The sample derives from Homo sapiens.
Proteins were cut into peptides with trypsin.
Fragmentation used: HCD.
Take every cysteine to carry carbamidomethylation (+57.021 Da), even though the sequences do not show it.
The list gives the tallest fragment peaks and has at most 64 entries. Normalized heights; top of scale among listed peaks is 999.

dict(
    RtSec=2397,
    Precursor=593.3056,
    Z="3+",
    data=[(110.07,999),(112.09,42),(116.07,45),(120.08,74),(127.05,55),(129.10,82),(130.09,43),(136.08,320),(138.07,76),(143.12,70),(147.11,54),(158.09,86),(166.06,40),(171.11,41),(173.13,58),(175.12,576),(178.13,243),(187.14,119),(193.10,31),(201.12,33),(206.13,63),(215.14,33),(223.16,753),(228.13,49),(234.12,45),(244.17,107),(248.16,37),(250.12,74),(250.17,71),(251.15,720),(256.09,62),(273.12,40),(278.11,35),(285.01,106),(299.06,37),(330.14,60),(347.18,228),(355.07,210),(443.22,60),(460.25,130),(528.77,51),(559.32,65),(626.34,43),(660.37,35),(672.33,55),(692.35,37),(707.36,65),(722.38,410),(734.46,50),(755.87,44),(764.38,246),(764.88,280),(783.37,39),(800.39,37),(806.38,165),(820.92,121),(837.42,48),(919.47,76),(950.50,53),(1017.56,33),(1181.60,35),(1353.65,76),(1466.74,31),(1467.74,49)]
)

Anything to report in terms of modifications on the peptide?
Nope.

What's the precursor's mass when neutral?
With 1.00728 as the proton mass, (m/z − 1.00728) × 3 = 1776.895 Da.

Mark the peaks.
- y1, 175.12
- y4, 460.25
- y5, 559.32
- y6, 722.38
- y7, 837.42
- y8, 950.50
- y12++, 707.36
- y13++, 764.38
- y14++, 820.92
- b2, 251.15
- b9++, 528.77
- y1-NH3, 158.09
- y2-NH3, 273.12
- y3-NH3, 330.14
- y4-NH3, 443.22
- y13-NH3++, 755.87
- b3-H2O, 347.18
- a2, 223.16
- int. LG-CO, 143.12
- int. LG, 171.11
- int. LN, 228.13
- int. NY-CO, 250.12
- int. NY, 278.11
- imm H, 110.07
- imm R-NH3, 112.09
- imm Y, 136.08
- y13++ iso1, 764.88

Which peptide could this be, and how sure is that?
#1 HLNYGSRLDYVLGDR - 0.99

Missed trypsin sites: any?
Uncut after R7; total 1.

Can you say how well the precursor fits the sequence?
Theory gives m/z 593.3042; the error is then +2.4 ppm.

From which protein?
DNA-(apurinic or apyrimidinic site) endonuclease 2 (APEX2, Q9UBZ4), residues 269 to 283.

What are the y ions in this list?
y1, y4, y5, y6, y7, y8, y12, y13 and y14.